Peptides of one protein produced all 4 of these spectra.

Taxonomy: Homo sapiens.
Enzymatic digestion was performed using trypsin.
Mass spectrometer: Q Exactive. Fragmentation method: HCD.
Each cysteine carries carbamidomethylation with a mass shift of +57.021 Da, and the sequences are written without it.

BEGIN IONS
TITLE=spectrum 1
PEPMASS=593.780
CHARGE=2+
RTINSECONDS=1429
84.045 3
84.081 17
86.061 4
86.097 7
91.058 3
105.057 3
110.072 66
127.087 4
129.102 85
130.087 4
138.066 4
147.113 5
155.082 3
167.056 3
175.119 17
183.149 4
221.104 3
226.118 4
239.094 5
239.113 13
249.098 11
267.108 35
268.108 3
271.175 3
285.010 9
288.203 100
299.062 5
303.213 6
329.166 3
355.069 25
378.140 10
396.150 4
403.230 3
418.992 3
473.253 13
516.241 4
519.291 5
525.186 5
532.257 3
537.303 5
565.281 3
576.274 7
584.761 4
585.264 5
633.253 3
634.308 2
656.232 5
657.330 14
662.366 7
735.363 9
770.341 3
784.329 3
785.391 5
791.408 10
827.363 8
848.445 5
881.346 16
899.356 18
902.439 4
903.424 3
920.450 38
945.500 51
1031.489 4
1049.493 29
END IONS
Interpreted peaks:
y1: 175.119
y2: 288.203
y3: 403.230
y5: 662.366
y6: 791.408
y7: 920.450
y8: 1049.493
b2: 267.108
b3: 396.150
b5: 656.232
b6: 784.329
b7: 899.356
y2-NH3: 271.175
y7-H2O: 902.439
y7-NH3: 903.424
y8-H2O: 1031.489
y8-H2O++: 516.241
b2-H2O: 249.098
b3-H2O: 378.140
b7-H2O: 881.346
a2: 239.113
parent-NH3++: 585.264
immonium E-H2O: 84.045
immonium K-NH3: 84.081
immonium L/I: 86.097
immonium H: 110.072
First choice: HEEEMKDLR 0.99

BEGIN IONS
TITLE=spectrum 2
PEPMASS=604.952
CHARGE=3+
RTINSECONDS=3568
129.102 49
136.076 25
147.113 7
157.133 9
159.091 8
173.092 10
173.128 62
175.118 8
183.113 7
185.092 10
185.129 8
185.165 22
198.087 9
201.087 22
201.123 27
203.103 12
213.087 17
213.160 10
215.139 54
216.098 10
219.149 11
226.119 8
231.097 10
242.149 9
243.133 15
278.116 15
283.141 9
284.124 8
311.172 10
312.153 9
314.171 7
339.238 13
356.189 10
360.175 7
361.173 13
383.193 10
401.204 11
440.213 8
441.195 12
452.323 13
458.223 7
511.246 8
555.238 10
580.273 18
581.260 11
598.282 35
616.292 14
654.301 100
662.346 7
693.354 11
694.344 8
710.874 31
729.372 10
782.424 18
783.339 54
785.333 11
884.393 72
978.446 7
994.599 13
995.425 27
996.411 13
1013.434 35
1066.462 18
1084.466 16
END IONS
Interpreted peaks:
y2: 278.116
y5: 654.301
y6: 783.339
y7: 884.393
y8: 1013.434
y9: 1084.466
b2: 216.098
b4: 458.223
b6: 616.292
b7: 729.372
y8-H2O: 995.425
y8-NH3: 996.411
y9-H2O: 1066.462
b2-H2O: 198.087
b3-H2O: 311.172
b3-NH3: 312.153
b4-H2O: 440.213
b4-NH3: 441.195
b5-H2O: 511.246
b6-H2O: 598.282
int LA-CO: 157.133
int EA-CO: 173.092
int SL-CO: 173.128
int SL-H2O: 183.113
int LA: 185.129
int EA: 201.087
int SL: 201.123
int ET-CO: 203.103
int ET-H2O: 213.087
int LE-CO: 215.139
int ET: 231.097
int LE: 243.133
int LEA: 314.171
int SLEA: 401.204
immonium Y: 136.076
First choice: QSLEASLAETEGRYCV 0.99

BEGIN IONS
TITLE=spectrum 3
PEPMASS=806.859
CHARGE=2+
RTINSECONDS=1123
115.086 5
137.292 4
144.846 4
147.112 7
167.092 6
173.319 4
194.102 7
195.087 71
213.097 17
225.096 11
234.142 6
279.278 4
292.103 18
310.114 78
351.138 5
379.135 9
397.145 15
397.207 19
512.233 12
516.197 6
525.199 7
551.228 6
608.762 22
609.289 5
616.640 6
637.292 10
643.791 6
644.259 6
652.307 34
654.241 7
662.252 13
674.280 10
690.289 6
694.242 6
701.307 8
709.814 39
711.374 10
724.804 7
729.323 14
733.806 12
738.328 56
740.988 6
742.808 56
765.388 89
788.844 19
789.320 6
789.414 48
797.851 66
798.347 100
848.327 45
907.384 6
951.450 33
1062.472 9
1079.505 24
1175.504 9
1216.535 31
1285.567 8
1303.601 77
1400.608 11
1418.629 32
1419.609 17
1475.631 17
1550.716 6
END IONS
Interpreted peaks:
y1: 147.112
y2: 234.142
y3: 397.207
y4: 512.233
y6: 765.388
y8: 951.450
y9: 1079.505
y11: 1303.601
y11++: 652.307
y12: 1418.629
y12++: 709.814
y13++: 738.328
b2: 195.087
b3: 310.114
b4: 397.145
b8: 848.327
b11++: 608.762
b12++: 690.289
b13++: 733.806
y11-NH3++: 643.791
y12-H2O: 1400.608
y12-NH3++: 701.307
y13-H2O++: 729.323
b3-H2O: 292.103
b4-H2O: 379.135
b5-H2O: 516.197
b6-H2O: 644.259
b7-H2O++: 351.138
b13-H2O++: 724.804
a2: 167.092
parent-H2O++: 797.851
parent-NH3++: 798.347
int SH: 225.096
First choice: HGN[Deamidated]SHQGEPRDYSK 0.99

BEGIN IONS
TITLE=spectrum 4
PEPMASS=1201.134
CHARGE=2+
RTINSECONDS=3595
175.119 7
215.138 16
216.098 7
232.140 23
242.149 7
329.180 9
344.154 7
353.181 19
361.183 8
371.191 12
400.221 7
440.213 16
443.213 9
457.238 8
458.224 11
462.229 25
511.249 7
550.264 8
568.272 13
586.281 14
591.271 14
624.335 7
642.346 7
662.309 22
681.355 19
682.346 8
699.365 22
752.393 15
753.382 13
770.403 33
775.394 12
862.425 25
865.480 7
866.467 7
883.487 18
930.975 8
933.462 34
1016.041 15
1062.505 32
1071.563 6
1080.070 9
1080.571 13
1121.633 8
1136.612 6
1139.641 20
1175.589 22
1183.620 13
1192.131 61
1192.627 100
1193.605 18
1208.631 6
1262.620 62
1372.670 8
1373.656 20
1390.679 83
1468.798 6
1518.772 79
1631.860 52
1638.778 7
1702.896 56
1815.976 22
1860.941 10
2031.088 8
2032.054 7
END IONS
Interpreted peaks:
y1: 175.119
y2: 232.140
y3: 361.183
y4: 462.229
y5: 591.271
y6: 662.309
y7: 775.394
y8: 862.425
y9: 933.462
y10: 1062.505
y11: 1175.589
y12: 1262.620
y13: 1390.679
y14: 1518.772
y15: 1631.860
y16: 1702.896
y17: 1815.976
y19++: 1016.041
y20++: 1080.070
y21++: 1136.612
b3: 371.191
b4: 458.224
b5: 586.281
b6: 699.365
b7: 770.403
b8: 883.487
b10: 1139.641
b13: 1468.798
y3-NH3: 344.154
y13-H2O: 1372.670
y13-NH3: 1373.656
y20-NH3++: 1071.563
b3-H2O: 353.181
b4-H2O: 440.213
b5-H2O: 568.272
b6-H2O: 681.355
b6-NH3: 682.346
b7-H2O: 752.393
b7-NH3: 753.382
b8-H2O: 865.480
b8-NH3: 866.467
b10-H2O: 1121.633
a2: 215.138
parent-H2O++: 1192.131
parent-NH3++: 1192.627
int QS: 216.098
int LQ: 242.149
int LQS: 329.180
int SQLA: 400.221
int LQSQ: 457.238
y20++ isotope: 1080.571
First choice: ELQSQLALKQSLEASLAETEGR 0.99

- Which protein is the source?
  Keratin, type I cytoskeletal 10 (KRT10, P13645).

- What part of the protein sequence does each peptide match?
  HGNSHQGEPRDYSK (185-198), HEEEMKDLR (287-295), ELQSQLALKQSLEASLAETEGR (378-399), QSLEASLAETEGRYCV (387-402).

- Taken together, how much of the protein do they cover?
  Of 584 residues, they cover 48 (8%).